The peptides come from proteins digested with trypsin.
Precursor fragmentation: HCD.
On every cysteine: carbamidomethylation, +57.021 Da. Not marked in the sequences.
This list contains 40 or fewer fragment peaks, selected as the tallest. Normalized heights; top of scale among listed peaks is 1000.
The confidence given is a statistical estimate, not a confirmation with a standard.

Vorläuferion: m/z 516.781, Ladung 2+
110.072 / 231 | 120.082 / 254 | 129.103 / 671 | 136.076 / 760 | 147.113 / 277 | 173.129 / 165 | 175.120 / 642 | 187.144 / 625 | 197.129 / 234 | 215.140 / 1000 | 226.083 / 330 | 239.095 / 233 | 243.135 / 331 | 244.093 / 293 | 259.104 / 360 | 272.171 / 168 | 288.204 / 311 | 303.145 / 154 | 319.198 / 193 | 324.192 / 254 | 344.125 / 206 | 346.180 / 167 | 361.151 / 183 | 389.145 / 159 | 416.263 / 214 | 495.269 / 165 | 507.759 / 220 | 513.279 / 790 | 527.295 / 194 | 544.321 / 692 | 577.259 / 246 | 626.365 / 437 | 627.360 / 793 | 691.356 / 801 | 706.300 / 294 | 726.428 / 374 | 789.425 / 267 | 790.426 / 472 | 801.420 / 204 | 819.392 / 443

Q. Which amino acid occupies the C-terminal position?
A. Arginine, R.

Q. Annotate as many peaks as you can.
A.
* 175.120 = y(1) +R
* 288.204 = y(2) +L
* 416.263 = y(3) +Q
* 544.321 = y(4) +Q
* 691.356 = y(5) +M(+15.99)
* 346.180 = y(5)^2+
* 790.426 = y(6) +V
* 243.135 = b(2) +EL
* 527.295 = y(4)-NH3
* 627.360 = y(5)-CH4SO
* 726.428 = y(6)-CH4SO
* 324.192 = b(3)-H2O
* 215.140 = a(2)

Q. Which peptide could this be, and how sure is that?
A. ELVM(+15.99)QQLR, confident

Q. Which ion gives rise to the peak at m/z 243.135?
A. m/z 243.135 represents b(2), namely the first 2 residues (EL), charge 1+.